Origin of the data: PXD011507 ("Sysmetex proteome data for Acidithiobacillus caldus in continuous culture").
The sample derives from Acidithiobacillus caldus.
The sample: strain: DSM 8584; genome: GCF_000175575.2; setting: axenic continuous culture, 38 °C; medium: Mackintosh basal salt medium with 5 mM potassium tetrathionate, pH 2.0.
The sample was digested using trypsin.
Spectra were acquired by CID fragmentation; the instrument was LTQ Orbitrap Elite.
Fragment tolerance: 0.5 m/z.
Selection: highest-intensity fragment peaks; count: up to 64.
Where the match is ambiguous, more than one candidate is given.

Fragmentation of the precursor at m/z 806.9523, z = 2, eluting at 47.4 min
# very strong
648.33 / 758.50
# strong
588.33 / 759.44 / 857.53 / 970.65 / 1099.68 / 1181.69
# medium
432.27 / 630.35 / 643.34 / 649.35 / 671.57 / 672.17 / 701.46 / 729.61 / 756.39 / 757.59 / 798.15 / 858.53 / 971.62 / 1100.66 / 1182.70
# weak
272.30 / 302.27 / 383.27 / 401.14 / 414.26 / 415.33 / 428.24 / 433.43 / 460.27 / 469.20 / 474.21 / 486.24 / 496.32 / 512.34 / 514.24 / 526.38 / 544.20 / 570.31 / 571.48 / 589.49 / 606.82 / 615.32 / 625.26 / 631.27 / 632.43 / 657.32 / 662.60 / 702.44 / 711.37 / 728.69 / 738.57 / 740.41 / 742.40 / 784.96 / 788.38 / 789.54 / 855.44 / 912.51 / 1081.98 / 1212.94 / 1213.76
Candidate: VGDEIEIVGLRPTSK, 0.99
Chemical formula: C70H121N19O24 | Monoisotopic mass: 1611.8832 Da | Precursor mass error: +4.3 ppm | Explained intensity: 68% | Bond coverage: 9 of 14 | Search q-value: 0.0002 | From protein: Elongation factor Tu (tuf, A0A1E7YQP0) | Neutral mass: 1611.890 Da
Annotation:
y7	758.50
y8	857.53
y10	1099.68
y9	970.65
y5	588.33
b11	1181.69
y7 isotope	759.44
y8 isotope	858.53
y10 isotope	1100.66
b7	756.39
y4	432.27
precursor-H2O++	798.15
y9 isotope	971.62
b11 isotope	1182.70
y12++	671.57
b6	643.34
y6	701.46
b8	855.44
y11	1212.94
y5 isotope	589.49
b5	514.24
b4	401.14
y11 isotope	1213.76
b6-H2O	625.26
a5	486.24
y7-H2O	740.41
y6 isotope	702.44
b9	912.51
y5-H2O	570.31
y4-NH3	415.33
y4-H2O	414.26
b5-H2O	496.32
a6	615.32
b4-H2O	383.27
y4 isotope	433.43
b3	272.30